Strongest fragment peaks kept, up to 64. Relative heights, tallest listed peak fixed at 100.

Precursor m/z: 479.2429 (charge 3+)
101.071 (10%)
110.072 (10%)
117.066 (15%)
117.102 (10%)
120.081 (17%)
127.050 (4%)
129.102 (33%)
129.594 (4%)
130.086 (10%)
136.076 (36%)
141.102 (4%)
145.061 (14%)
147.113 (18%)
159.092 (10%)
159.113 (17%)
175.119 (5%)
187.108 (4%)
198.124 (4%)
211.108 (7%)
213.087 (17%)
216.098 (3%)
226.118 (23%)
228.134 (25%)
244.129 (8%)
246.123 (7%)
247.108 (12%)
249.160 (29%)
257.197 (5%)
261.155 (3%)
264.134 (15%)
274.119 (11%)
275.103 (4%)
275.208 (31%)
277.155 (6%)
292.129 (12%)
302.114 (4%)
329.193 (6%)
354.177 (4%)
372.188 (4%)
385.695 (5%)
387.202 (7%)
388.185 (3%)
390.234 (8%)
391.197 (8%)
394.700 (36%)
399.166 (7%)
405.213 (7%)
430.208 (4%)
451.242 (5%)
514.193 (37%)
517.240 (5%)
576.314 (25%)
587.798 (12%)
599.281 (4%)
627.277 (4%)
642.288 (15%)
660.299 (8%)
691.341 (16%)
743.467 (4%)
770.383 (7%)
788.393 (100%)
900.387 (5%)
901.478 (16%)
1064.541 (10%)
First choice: GSVQYLPDWDKK
Chance of being right: 99%
Modifications: none; Chemical formula: C66H98N16O20; Calculated mass: 1434.7143 Da; Error: -5.2 ppm; Explained intensity: 82%; Bonds covered: 10 of 11; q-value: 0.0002; Observed mass: 1434.707 Da
Labelled peaks: 101.071 is imm(Q), 117.066 is a_2, 127.050 is b_2-H2O, 129.102 is y_1-H2O, 129.594 is y_2-NH3^2, 130.086 is y_1-NH3, 136.076 is imm(Y), 145.061 is b_2, 147.113 is y_1, 159.092 is imm(W), 187.108 is y_3-NH3^2, 213.087 is PD internal, 226.118 is b_3-H2O, 228.134 is VQ internal, 244.129 is b_3, 249.160 is YL-CO internal, 257.197 is y_2-H2O, 264.134 is QY-CO internal, 274.119 is DW-CO internal, 275.208 is y_2, 277.155 is YL internal, 292.129 is QY internal, 302.114 is DW internal, 354.177 is b_4-H2O, 372.188 is b_4, 385.695 is y_6-H2O^2, 390.234 is y_3, 391.197 is VQY internal, 394.700 is y_6^2, 399.166 is PDW internal, 405.213 is QYL internal, 430.208 is WDK internal, 451.242 is y_7^2, 514.193 is PDWD internal, 517.240 is b_5-H2O, 576.314 is y_4, 587.798 is y_9-H2O^2, 642.288 is PDWDK internal, 691.341 is y_5, 770.383 is y_6-H2O, 788.393 is y_6, 901.478 is y_7, 1064.541 is y_8

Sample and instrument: Digestion protease: trypsin. The instrument used was Q Exactive HF-X.